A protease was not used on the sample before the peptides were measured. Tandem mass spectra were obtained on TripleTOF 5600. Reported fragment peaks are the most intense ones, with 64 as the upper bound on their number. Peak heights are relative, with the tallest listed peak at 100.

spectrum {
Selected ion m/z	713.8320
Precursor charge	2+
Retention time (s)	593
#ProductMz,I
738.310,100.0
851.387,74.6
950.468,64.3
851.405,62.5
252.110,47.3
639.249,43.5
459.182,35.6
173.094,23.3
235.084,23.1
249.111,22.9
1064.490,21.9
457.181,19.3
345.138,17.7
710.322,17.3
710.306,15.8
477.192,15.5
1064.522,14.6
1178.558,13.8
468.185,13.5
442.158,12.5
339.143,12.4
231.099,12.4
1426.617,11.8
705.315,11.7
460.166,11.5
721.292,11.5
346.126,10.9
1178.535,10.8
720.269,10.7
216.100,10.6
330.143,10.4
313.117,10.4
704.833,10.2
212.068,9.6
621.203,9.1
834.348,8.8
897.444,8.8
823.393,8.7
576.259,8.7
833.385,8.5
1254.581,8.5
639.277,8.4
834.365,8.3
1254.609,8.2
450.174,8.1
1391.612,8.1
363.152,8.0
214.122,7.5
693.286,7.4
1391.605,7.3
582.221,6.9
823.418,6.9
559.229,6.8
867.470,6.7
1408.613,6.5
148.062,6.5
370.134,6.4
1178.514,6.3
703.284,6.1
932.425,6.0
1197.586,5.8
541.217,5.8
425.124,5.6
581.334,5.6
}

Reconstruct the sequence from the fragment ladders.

At charge 2+, a precursor m/z of 713.8320 gives a neutral mass of 1425.649 Da.

y ions, from the C-terminus, starting at water plus a proton (19.018):
y1 148.062: +129.044 = E
y2 249.111: +101.049 = T
y3 363.152: +114.041 = N
y4 477.192: +114.040 = N
y5 576.259: +99.067 = V
Intact peptide (MH+) less the final y ion: 850.40 = a gap that this step does not resolve

In the b series, reading runs from the N-terminus and begins at a proton (1.007):
b2 252.110: +251.103 = a gap consistent with H + N
b3 339.143: +87.033 = S
b4 468.185: +129.042 = E
b 582.221: +114.036 = a gap consistent with N, or G + G
b 639.249: +57.028 = G
b 738.310: +99.061 = V
b 851.405: +113.095 = L/I
b 950.468: +99.063 = V
b 1064.522: +114.054 = N
b 1178.558: +114.036 = N
Taking water and the last b ion from MH+ leaves 230.09 = a gap consistent with E + T

These steps get as far as {251.103}SE{114.036}GVLVNNTE, leaving the gaps open. Leu and Ile weigh the same, so both are written L.

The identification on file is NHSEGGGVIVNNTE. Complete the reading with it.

Gap 251.103 -> NH (251.102)
Gap 114.036 -> GG (114.043)
The peptide's calculated mass is 1425.648 Da.

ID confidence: 0.90
Annotated peaks: 148.062 = y1; 214.122 = internal VN; 216.100 = internal NT; 231.099 = y2-H2O; 235.084 = b2-NH3; 249.111 = y2; 252.110 = b2; 330.143 = internal NNT; 339.143 = b3; 345.138 = y3-H2O; 346.126 = y3-NH3; 363.152 = y3; 450.174 = b4-H2O; 459.182 = y4-H2O; 460.166 = y4-NH3; 468.185 = b4; 477.192 = y4; 559.229 = y5-NH3; 576.259 = y5; 582.221 = b6; 639.249 = b7; 704.833 = precursor-H2O++; 705.315 = precursor-NH3++; 710.322 = a8; 721.292 = b8-NH3; 738.310 = b8; 823.418 = a9; 833.385 = b9-H2O; 834.365 = b9-NH3; 851.405 = b9; 950.468 = b10; 1064.522 = b11; 1178.558 = b12